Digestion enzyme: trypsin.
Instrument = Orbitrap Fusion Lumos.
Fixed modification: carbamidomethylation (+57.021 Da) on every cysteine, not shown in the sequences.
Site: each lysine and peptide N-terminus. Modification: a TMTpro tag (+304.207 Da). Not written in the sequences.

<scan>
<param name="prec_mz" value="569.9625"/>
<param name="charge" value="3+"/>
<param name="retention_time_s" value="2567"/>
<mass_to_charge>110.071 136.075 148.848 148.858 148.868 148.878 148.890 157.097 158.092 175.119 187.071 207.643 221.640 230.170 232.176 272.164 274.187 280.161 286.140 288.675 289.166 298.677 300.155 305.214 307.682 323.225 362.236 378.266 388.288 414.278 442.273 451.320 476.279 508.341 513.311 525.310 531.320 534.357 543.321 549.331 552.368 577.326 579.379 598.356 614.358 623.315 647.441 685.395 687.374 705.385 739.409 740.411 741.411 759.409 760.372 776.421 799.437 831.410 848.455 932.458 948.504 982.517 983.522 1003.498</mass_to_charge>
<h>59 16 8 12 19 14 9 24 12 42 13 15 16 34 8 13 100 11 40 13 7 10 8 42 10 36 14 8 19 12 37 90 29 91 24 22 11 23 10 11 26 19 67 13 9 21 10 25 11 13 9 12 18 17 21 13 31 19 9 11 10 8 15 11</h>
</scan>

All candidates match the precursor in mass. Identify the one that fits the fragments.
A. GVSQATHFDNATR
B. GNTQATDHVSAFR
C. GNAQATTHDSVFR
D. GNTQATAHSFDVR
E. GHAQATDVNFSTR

Chosen: D (GNTQATAHSFDVR). b and y ions matched in the spectrum: 2 for A, 9 for B, 6 for C, 13 for D and 2 for E.

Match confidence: 99%
Ion assignments: 110.071: Imm-H; 158.092: y1-NH3; 175.119: y1; 274.187: y2; 305.214: tag ion; 362.236: b1; 476.279: b2; 549.331: a3; 577.326: b3; 623.315: y5; 687.374: b4-H2O; 705.385: b4; 760.372: y6; 776.421: b5; 831.410: y7; 932.458: y8; 948.504: b7; 1003.498: y9